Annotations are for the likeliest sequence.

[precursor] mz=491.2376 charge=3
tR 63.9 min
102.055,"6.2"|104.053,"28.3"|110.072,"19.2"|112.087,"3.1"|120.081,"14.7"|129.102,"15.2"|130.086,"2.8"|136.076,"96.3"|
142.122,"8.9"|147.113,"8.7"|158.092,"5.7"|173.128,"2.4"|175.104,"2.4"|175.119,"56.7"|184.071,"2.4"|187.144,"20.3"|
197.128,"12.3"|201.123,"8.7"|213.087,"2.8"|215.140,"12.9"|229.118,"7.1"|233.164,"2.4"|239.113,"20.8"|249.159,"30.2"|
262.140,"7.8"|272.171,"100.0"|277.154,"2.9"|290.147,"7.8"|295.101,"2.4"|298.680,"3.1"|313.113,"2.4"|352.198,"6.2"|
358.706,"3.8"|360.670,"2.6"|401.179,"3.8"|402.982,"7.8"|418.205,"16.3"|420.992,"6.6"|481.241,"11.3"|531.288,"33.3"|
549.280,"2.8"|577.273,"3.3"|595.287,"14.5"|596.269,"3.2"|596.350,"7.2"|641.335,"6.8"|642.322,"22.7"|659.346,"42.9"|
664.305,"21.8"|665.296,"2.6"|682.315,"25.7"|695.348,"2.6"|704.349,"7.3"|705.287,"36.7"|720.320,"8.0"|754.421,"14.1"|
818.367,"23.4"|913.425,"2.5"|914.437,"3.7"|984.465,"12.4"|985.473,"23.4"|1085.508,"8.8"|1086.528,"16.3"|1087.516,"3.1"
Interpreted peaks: 175.119: y_1, 290.147: y_2, 418.205: y_3, 531.288: y_4, 659.346: y_5, 239.113: b_2, 352.198: b_3, 481.241: b_4, 595.287: b_5, 682.315: b_6, 158.092: y_1-NH3, 401.179: y_3-NH3, 641.335: y_5-H2O, 642.322: y_5-NH3, 577.273: b_5-H2O, 664.305: b_6-H2O, 102.055: immonium E, 104.053: immonium M, 110.072: immonium H, 112.087: immonium R-NH3
First choice: HTIENSMQLQDR [high, 99%]
Formula: C59H98N20O22S | Share of listed intensity explained: 39%

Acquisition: The sample material stems from Phormidium sp. OSCR. Sample details: material: cell pellet; treatment: 13C-bicarbonate (2% 13C); setting: stirred photobioreactor, 16:8 h light:dark. The peptides come from proteins digested with trypsin. Spectra were acquired by HCD fragmentation; the instrument was Q Exactive.